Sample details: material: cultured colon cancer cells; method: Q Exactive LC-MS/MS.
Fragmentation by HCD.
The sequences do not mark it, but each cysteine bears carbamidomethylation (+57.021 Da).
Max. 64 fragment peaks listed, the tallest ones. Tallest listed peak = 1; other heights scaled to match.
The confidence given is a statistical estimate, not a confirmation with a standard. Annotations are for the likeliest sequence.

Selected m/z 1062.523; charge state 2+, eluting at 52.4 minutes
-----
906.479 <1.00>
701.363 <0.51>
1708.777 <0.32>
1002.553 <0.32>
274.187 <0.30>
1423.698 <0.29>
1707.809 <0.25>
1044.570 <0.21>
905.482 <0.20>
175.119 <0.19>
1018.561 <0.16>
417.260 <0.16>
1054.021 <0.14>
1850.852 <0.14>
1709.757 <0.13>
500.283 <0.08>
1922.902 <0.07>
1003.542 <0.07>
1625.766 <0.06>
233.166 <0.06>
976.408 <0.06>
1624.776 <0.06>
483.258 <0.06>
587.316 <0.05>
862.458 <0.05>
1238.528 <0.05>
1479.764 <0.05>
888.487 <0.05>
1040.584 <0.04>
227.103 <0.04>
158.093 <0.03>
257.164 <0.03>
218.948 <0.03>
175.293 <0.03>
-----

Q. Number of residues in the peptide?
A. It has 17 residues.

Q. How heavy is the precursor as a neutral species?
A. The calculation (m/z − 1.00728) × 2 returns 2123.031 Da.

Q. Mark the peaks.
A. 158.093 = y1-NH3+ | 175.119 = y1+ | 227.103 = internal-PE | 233.166 = a2+ | 257.164 = y2-NH3+ | 274.187 = y2+ | 417.260 = b3+ | 483.258 = y4-NH3+ | 500.283 = y4+ | 587.316 = y5+ | 701.363 = y6+ | 976.408 = y8+ | 1054.021 = precursor-NH3++ | 1238.528 = y10+ | 1423.698 = b11+ | 1624.776 = b13+ | 1625.766 = b13+ M+1 | 1707.809 = y14+ | 1850.852 = b15+

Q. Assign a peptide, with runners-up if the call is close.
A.
  FLRPMLQYVCDNSPEVR: very strong

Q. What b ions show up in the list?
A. b3, b11, b13 and b15.